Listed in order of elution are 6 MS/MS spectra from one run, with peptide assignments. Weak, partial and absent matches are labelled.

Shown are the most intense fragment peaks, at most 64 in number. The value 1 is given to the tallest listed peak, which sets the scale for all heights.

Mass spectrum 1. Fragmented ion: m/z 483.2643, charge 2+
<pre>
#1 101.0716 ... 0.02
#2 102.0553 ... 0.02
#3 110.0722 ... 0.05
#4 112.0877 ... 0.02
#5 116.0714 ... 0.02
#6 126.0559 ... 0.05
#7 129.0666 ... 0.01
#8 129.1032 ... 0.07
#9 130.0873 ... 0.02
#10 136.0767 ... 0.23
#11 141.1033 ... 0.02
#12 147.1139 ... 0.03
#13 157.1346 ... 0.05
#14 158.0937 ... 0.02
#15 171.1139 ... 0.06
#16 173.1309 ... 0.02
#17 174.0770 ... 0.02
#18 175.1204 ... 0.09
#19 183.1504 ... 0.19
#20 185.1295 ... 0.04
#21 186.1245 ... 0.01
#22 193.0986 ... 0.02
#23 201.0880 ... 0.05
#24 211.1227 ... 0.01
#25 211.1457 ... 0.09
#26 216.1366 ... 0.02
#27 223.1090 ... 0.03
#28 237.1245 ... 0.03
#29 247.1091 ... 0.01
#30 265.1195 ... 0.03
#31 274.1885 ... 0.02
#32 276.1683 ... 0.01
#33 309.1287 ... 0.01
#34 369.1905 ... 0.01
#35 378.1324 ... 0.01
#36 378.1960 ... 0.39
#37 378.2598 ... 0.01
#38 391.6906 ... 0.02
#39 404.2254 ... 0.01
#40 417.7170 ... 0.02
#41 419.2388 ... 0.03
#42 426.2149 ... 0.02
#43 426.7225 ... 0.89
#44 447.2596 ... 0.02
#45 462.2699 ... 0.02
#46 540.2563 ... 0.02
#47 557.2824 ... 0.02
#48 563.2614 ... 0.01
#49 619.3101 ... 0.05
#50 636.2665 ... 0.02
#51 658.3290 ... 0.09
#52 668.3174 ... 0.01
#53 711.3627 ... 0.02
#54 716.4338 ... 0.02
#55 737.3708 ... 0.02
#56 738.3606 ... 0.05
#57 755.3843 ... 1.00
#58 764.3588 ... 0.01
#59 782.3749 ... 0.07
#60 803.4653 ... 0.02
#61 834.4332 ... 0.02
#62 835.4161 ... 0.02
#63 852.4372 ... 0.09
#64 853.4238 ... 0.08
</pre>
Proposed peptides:
1) IPPTH(+15.99)QTR	0.75
2) none of these	0.25
Fragment assignments: {"Imm-Q": 101.0716, "Imm-H": 110.0722, "Imm-R-NH3": 112.0877, "y1-NH3": 158.0937, "y1": 175.1204, "a2": 183.1504, "b2": 211.1457, "y2": 276.1683, "y6-H2O²⁺": 369.1905, "y6²⁺": 378.1960, "y3": 404.2254, "y7-H2O²⁺": 417.7170, "y7²⁺": 426.7225, "y4-NH3": 540.2563, "y4": 557.2824, "y5": 658.3290, "y6-H2O": 737.3708, "y6-NH3": 738.3606, "y6": 755.3843, "y7-H2O": 834.4332, "y7-NH3": 835.4161, "y7": 852.4372}

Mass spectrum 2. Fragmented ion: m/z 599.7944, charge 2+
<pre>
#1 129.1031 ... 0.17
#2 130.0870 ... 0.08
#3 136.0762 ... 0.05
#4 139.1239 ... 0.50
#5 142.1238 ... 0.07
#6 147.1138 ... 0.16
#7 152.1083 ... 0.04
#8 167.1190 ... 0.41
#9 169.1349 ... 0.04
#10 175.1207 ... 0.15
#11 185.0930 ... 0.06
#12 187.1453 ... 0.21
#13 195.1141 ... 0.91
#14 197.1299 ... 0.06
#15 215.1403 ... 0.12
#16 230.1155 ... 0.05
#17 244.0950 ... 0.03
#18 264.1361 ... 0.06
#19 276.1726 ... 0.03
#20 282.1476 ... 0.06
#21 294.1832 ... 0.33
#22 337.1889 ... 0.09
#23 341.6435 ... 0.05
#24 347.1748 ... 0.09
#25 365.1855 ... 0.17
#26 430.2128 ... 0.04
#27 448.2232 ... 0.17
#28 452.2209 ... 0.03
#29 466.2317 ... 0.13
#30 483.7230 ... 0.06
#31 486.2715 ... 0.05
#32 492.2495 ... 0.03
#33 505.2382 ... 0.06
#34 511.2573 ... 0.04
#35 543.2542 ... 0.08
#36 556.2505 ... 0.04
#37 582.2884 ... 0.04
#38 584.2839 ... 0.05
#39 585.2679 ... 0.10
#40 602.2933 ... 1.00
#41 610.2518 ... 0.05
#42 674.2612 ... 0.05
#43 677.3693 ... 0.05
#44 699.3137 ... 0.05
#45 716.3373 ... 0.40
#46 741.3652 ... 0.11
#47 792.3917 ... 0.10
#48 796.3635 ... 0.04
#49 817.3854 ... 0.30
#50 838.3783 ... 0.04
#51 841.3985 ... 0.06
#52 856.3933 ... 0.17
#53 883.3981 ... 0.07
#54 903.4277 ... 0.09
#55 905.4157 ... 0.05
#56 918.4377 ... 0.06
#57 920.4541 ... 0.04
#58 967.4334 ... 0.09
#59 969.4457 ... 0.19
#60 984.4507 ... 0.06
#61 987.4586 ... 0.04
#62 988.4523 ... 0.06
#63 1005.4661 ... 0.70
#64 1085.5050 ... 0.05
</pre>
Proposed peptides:
1) LTQN(+0.98)GKM(+15.99)DFK	0.99
Fragment assignments: {"y1-H2O": 129.1031, "y1-NH3": 130.0870, "y1": 147.1138, "a2": 187.1453, "b2-H2O": 197.1299, "b2": 215.1403, "y2-H2O": 276.1726, "y2": 294.1832, "y8-H2O²⁺": 483.7230, "y4-CH4SO": 492.2495, "y9-CH4SO²⁺": 511.2573, "y9²⁺": 543.2542, "y4": 556.2505, "y6-CH4SO": 677.3693, "y6": 741.3652, "y7-CH4SO": 792.3917, "y7-H2O": 838.3783, "y7": 856.3933, "b8": 905.4157, "y8-CH4SO": 920.4541, "y8-NH3": 967.4334, "y8": 984.4507, "y9": 1085.5050}

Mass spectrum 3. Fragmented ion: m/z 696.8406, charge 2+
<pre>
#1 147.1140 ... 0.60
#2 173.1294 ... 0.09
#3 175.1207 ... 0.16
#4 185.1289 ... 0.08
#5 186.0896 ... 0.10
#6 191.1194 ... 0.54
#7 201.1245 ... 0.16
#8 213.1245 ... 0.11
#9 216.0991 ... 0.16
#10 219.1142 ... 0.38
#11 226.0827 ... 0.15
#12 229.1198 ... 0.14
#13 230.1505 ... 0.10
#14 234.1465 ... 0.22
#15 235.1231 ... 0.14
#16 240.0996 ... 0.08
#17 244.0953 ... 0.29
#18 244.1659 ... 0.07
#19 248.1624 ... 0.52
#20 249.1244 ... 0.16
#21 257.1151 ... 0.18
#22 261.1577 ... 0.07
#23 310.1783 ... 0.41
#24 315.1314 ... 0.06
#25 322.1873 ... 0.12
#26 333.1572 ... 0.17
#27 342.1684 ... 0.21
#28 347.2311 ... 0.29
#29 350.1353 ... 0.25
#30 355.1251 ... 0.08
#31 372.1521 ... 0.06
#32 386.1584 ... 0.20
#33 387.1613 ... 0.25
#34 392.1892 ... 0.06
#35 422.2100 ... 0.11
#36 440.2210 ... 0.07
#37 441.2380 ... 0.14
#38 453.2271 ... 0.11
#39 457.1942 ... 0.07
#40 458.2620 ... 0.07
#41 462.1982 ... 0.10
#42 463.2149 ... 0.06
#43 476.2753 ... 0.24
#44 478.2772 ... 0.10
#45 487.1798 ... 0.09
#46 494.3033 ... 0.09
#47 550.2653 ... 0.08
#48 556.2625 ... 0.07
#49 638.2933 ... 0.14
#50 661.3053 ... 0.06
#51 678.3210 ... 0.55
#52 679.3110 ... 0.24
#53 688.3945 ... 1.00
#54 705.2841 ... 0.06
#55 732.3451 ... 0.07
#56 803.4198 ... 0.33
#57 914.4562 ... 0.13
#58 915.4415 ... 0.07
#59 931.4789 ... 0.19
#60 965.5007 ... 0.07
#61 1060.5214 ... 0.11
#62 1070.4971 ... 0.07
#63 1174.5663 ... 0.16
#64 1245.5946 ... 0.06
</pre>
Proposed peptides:
1) FANEQDP(+15.99)VEVTK	0.75
2) none of these	0.25
Fragment assignments: {"y1": 147.1140, "VT-CO internal": 173.1294, "P(+15.99)V-CO internal": 185.1289, "AN internal": 186.0896, "a2": 191.1194, "VT internal": 201.1245, "P(+15.99)V internal": 213.1245, "NE-CO internal": 216.0991, "b2": 219.1142, "NE-H2O internal": 226.0827, "VE internal": 229.1198, "y2-H2O": 230.1505, "NE internal": 244.0953, "y2": 248.1624, "ANE internal": 315.1314, "b3": 333.1572, "P(+15.99)VE internal": 342.1684, "y3": 347.2311, "NEQ internal": 372.1521, "P(+15.99)VEV internal": 441.2380, "DP(+15.99)VE internal": 457.1942, "y4-H2O": 458.2620, "b4": 462.1982, "y4": 476.2753, "NEQD internal": 487.1798, "y6": 688.3945, "b6": 705.2841, "y7": 803.4198, "y8-NH3": 914.4562, "y8": 931.4789, "y9": 1060.5214, "y10": 1174.5663, "y11": 1245.5946}

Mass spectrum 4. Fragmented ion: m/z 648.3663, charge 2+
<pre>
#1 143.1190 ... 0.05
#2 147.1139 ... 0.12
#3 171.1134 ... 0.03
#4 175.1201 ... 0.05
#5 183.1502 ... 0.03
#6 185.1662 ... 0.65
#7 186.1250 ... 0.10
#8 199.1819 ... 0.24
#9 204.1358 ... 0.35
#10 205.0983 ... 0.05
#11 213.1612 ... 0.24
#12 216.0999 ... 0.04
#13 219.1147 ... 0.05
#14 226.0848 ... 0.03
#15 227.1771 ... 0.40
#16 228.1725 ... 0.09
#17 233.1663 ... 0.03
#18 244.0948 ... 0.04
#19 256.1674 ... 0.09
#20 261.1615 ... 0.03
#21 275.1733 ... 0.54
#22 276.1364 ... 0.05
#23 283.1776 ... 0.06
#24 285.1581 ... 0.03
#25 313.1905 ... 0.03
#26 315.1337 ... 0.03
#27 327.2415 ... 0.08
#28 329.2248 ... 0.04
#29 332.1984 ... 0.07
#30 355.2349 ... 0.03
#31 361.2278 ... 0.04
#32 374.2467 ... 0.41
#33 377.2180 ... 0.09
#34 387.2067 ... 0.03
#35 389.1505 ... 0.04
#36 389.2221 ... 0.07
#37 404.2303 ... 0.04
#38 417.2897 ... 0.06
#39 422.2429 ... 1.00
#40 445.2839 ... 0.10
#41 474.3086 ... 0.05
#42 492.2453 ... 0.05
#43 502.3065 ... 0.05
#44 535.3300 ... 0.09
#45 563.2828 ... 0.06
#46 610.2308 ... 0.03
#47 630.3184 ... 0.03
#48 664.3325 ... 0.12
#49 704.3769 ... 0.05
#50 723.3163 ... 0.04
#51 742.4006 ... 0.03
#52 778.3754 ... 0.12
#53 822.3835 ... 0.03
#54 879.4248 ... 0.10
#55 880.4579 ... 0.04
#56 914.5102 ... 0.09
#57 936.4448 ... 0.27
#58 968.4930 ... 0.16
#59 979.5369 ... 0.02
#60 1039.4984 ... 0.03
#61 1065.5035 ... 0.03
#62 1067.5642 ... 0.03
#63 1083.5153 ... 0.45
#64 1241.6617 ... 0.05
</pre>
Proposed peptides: not identified

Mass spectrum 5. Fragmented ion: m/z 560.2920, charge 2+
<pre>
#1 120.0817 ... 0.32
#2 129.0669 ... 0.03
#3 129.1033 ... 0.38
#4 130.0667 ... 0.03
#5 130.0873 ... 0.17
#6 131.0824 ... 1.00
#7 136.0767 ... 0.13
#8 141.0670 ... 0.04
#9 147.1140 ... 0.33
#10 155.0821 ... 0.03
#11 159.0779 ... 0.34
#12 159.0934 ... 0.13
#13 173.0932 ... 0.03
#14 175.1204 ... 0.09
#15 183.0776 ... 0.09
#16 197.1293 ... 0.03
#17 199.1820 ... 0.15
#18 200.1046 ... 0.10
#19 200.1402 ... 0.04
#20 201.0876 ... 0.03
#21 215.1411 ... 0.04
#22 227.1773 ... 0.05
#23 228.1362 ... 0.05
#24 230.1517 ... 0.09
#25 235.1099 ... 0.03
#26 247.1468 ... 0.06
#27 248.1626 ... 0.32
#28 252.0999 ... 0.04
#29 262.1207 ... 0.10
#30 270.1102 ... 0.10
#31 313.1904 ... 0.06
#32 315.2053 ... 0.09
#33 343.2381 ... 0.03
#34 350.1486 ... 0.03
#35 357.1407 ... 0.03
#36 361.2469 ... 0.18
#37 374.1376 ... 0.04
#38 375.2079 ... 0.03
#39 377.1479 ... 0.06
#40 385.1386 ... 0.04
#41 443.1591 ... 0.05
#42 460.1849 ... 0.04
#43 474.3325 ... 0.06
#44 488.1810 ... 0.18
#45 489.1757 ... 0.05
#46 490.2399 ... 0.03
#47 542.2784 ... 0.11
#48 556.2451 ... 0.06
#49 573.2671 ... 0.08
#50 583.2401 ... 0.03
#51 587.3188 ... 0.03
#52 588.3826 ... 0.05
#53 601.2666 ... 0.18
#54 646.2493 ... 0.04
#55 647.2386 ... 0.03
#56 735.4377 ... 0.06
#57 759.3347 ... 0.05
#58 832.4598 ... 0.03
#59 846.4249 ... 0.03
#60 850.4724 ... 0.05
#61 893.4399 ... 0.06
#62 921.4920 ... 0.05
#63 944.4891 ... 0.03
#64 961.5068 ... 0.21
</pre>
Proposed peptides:
1) SAE(-18.01)DFNIITK	0.85
2) none of these	0.15
Fragment assignments: {"Imm-F": 120.0817, "y1-H2O": 129.1033, "y1-NH3": 130.0873, "a2": 131.0824, "b2-H2O": 141.0670, "y1": 147.1140, "AE(-18.01)-CO internal": 155.0821, "b2": 159.0779, "AE(-18.01) internal": 183.0776, "IT-H2O internal": 197.1293, "II-CO internal": 199.1820, "NI-CO internal": 200.1402, "IT internal": 215.1411, "II internal": 227.1773, "NI internal": 228.1362, "y2-H2O": 230.1517, "y2": 248.1626, "b3-H2O": 252.0999, "FN internal": 262.1207, "b3": 270.1102, "y3-H2O": 343.2381, "a4": 357.1407, "y3": 361.2469, "E(-18.01)DF internal": 374.1376, "FNI internal": 375.2079, "DFN internal": 377.1479, "b4": 385.1386, "y4": 474.3325, "E(-18.01)DFN internal": 488.1810, "b6": 646.2493, "b7": 759.3347, "y7-H2O": 832.4598, "y7": 850.4724, "y8": 961.5068}

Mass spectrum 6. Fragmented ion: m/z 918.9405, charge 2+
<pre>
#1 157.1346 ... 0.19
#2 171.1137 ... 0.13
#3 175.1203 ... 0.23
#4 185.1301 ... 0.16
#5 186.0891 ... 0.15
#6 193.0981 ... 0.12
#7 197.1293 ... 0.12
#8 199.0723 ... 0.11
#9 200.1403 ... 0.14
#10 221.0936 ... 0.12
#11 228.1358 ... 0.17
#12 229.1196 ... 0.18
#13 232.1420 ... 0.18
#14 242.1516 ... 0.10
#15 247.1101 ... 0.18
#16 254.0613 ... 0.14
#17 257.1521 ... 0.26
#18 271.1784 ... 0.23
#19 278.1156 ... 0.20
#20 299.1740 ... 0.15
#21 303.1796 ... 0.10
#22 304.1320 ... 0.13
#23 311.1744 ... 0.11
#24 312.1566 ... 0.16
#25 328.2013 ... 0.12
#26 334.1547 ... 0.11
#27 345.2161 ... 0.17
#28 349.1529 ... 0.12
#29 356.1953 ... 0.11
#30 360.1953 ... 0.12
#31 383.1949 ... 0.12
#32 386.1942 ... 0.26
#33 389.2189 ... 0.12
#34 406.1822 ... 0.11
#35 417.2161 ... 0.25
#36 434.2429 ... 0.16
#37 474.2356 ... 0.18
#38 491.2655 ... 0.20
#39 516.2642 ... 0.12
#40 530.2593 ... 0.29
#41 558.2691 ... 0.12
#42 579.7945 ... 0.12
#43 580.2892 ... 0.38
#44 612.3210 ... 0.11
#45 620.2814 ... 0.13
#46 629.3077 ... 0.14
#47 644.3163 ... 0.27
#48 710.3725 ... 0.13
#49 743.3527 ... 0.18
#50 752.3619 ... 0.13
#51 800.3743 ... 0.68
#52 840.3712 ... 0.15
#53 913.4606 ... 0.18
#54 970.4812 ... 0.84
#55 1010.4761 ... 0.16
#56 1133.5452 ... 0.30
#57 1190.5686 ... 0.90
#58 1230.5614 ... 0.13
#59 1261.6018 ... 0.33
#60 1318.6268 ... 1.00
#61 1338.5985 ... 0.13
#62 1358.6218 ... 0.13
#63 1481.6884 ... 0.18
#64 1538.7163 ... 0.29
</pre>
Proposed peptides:
1) (+57.02)-AGLGYGAGYGLGYGGYAGR	0.65
2) none of these	0.35
Fragment assignments: {"GL internal": 171.1137, "y1": 175.1203, "b2": 186.0891, "GY-CO internal": 193.0981, "GY internal": 221.0936, "GLG internal": 228.1358, "y2": 232.1420, "a3": 271.1784, "GYG internal": 278.1156, "b3": 299.1740, "y3": 303.1796, "a4": 328.2013, "GYGA internal": 349.1529, "b4": 356.1953, "b6-H2O": 558.2691, "y6": 580.2892, "b7-H2O": 629.3077, "y7": 743.3527, "y8": 800.3743, "y9": 913.4606, "y10": 970.4812, "y11": 1133.5452, "y12": 1190.5686, "y13": 1261.6018, "y14": 1318.6268, "y15": 1481.6884, "y16": 1538.7163}

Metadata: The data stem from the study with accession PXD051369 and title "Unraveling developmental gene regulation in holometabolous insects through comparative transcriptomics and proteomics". Organism: Bombyx mori. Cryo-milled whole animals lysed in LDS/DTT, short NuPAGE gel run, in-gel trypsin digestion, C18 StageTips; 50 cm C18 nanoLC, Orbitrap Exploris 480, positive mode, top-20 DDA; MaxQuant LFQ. Sample conditions: material: whole animal; time: egg, freshly laid (white); stage: egg. The digestion used trypsin. Instrument: Orbitrap Exploris 480; fragmentation: HCD.